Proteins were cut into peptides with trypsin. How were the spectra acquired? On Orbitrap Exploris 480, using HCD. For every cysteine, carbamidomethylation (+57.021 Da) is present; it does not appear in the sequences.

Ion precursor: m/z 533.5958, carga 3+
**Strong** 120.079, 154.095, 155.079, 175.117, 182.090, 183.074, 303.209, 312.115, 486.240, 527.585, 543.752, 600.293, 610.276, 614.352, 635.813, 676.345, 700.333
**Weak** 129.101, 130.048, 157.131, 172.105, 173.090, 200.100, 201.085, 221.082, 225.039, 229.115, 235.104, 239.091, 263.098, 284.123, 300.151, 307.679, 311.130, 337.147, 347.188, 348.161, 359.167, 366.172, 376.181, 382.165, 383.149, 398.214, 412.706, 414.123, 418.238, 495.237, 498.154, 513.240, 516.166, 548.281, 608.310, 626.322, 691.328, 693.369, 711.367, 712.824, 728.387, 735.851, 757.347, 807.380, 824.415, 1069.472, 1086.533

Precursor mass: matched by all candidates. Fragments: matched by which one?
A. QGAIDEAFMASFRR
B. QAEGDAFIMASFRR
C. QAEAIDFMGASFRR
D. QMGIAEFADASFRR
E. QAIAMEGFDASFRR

QAEAIDFMGASFRR, choice C. The b and y ions that match come to 3 for A, 6 for B, 13 for C, 3 for D and 5 for E.

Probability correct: 99%
Peak assignments:
120.079: Imm-F
172.105: a2
173.090: int AE-CO
175.117: y1
182.090: b2-H2O
183.074: b2-NH3
200.100: b2
201.085: int AE
235.104: int SF
263.098: int DF
300.151: int AID
311.130: b3-H2O
312.115: b3-NH3
347.188: y6++
376.181: int IDF
382.165: b4-H2O
383.149: b4-NH3
412.706: y7++
486.240: y8++
527.585: precursor-H2O+++
543.752: y9++
548.281: y4-NH3
600.293: y10++
610.276: b6-H2O
635.813: y11++
676.345: y6-NH3
691.328: y12-H2O++
693.369: y6
700.333: y12++
712.824: b13++
735.851: y13++
757.347: b7-H2O
807.380: y7-NH3
824.415: y7
1069.472: y9-NH3
Probable co-eluting peptide: EVHFLPFNPVDKR (3+), giving b2 229.115, y2 303.209, b3 366.172, y3 418.238, b4 513.240, y5 614.352, b5 626.322